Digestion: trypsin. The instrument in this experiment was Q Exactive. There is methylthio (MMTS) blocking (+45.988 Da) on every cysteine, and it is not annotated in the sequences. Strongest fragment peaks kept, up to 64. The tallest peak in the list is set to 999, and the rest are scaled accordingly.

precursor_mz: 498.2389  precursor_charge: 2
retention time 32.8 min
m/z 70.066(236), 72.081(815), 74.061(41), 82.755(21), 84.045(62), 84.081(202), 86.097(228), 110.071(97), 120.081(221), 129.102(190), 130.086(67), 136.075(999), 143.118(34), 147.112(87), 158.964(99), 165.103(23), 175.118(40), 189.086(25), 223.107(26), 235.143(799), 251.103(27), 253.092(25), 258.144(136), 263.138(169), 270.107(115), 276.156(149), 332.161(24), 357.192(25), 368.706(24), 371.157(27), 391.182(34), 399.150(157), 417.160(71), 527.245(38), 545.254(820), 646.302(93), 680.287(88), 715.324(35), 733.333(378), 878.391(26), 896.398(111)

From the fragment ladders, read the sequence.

The 2+ precursor at m/z 498.2389 corresponds to a neutral mass of 994.463 Da.

Reading from the C-terminal end, the y series starts at water plus a proton (19.018):
y1 147.112: +128.094 = K
y2 276.156: +129.044 = E
y3 391.182: +115.026 = D
y5 545.254: +154.072 = a gap that may be G + P (this step gives no order)
y6 646.302: +101.048 = T
y7 733.333: +87.031 = S
y8 896.398: +163.065 = Y
From the last y ion to the whole peptide (MH+): 99.07 = V

That gives VYST[154.072]DEK; these steps do not settle the rest.

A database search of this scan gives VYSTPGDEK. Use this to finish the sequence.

- PG: calculated 154.074, observed 154.072
Peptide mass: 994.461 Da (calculated).

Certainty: very strong
Fragment annotation: 70.066 -> imm. P, 72.081 -> imm. V, 74.061 -> imm. T, 84.045 -> imm. E-18, 84.081 -> imm. K-17, 129.102 -> y1-18, 130.086 -> y1-17, 136.075 -> imm. Y, 147.112 -> y1, 189.086 -> ST internal, 223.107 -> YS-28 internal, 235.143 -> a2, 251.103 -> YS internal, 258.144 -> y2-18, 263.138 -> b2, 270.107 -> PGD internal, 276.156 -> y2, 332.161 -> b3-18, 371.157 -> TPGD internal, 391.182 -> y3, 399.150 -> PGDE internal, 527.245 -> y5-18, 545.254 -> y5, 646.302 -> y6, 715.324 -> y7-18, 733.333 -> y7, 878.391 -> y8-18, 896.398 -> y8